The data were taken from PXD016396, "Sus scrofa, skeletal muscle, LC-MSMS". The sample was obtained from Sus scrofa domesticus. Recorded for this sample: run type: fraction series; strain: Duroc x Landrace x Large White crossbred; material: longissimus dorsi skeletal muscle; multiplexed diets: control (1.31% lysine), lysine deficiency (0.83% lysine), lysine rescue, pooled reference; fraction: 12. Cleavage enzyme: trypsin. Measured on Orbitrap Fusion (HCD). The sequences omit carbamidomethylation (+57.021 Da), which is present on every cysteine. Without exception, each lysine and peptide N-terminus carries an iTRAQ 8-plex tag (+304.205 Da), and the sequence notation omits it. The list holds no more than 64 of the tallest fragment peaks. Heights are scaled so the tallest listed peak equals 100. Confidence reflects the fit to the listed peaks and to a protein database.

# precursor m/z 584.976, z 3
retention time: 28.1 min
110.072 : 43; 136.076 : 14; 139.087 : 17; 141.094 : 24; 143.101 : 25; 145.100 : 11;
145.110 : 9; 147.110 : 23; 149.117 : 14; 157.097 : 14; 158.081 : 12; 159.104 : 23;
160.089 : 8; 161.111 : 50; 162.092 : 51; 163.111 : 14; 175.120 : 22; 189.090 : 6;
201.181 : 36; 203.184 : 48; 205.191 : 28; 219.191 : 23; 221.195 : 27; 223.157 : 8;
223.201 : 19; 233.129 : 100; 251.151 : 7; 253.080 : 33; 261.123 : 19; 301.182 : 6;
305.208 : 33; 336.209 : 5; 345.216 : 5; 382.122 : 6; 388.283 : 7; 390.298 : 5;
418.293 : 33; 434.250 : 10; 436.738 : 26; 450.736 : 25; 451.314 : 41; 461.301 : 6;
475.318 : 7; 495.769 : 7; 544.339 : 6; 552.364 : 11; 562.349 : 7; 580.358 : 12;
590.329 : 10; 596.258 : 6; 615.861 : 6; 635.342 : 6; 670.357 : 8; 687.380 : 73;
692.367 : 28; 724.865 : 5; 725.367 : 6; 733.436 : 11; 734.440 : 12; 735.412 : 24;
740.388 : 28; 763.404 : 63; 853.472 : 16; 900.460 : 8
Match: IGCGAHLCEK, 0.99
Modified residues: only the fixed ones
Share of listed intensity explained: 27%
Precursor neutral mass: 1751.906 Da
Order not fixed by the main ion series: none
Interpreted peaks: 451.314 is y1+, 580.358 is y2+, 740.388 is y3+, 853.472 is y4+, 495.769 is y5++, 418.293 is b1+, 475.318 is b2+, 635.342 is b3+, 692.367 is b4+, 763.404 is b5+, 900.460 is b6+, 450.736 is b6++, 562.349 is y2-H2O+, 390.298 is a1+, 735.412 is a5+, 110.072 is H immonium